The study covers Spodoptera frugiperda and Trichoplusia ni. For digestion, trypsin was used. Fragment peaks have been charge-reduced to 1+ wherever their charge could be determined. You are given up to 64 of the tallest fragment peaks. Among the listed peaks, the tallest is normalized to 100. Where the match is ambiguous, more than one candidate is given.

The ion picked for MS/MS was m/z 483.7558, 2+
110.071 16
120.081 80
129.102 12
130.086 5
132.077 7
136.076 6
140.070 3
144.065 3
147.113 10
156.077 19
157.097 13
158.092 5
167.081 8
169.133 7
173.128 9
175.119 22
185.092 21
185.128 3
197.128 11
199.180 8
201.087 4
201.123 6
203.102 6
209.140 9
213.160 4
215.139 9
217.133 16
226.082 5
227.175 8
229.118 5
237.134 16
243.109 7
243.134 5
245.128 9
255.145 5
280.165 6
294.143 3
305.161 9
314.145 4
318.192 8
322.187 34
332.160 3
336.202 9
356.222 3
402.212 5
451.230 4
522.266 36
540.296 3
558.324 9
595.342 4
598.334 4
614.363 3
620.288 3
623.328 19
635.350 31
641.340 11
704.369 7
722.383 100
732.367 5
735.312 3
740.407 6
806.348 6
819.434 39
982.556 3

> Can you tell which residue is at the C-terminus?
The residue is arginine (R).

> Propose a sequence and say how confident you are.
* FPSIAEFR (firm, 99%)

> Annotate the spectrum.
  120.081 Imm-F
  157.097 int. PS-CO
  158.092 y1-NH3
  167.081 int. PS-H2O
  173.128 int. SI-CO
  175.119 y1
  185.092 int. PS
  185.128 int. IA
  201.087 int. AE
  201.123 int. SI
  217.133 a2
  245.128 b2
  305.161 y2-NH3
  322.187 y2
  332.160 b3
  451.230 y3
  522.266 y4
  635.350 y5
  704.369 y6-H2O
  722.383 y6
  819.434 y7

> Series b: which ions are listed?
b2 and b3.

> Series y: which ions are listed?
y1, y2, y3, y4, y5, y6 and y7.

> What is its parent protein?
Carboxypeptidase D isoform X1 (LOC118274736, A0A9R0EWG1, Spodoptera frugiperda), residues 855 to 862.